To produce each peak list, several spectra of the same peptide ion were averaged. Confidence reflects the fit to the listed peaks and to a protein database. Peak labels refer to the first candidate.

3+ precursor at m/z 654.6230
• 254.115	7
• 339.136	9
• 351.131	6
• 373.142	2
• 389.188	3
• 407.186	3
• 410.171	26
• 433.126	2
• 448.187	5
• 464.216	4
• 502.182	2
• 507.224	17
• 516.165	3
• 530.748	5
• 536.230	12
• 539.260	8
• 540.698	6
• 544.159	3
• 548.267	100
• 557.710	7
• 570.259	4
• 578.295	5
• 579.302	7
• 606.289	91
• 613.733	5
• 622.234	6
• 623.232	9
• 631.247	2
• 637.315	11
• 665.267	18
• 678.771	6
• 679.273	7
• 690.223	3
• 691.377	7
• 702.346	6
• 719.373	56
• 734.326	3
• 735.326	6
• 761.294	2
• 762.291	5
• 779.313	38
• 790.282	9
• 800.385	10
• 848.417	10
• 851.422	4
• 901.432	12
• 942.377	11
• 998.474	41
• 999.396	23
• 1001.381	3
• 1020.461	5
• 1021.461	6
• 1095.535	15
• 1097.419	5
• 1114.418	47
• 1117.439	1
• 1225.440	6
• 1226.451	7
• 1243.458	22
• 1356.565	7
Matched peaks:
407.186: y3
536.230: y4
665.267: y5
779.313: y6
942.377: y7
999.396: y8
1114.418: y9
557.710: y9(2+)
1243.458: y10
622.234: y10(2+)
678.771: y11(2+)
339.136: b3
410.171: b4
507.224: b5
254.115: b5(2+)
606.289: b6
719.373: b7
848.417: b8
1020.461: b10
761.294: y6-H2O
762.291: y6-NH3
1225.440: y10-H2O
1226.451: y10-NH3
702.346: b7-NH3
578.295: a6
691.377: a7
679.273: y11(2+) M+1
Candidates, best first:
1. SHNAPVLEN(deam)GYNEEEMK, probability 99%
Mods: deamidation on N9
Calculated monoisotopic mass: 1960.8473 Da
Matched intensity: 60%
Bonds covered: 12 of 16
Order not fixed by the main ion series: S1-N3, E15-K17

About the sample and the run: Source organism: Zea mays. Spectra were acquired by CID fragmentation.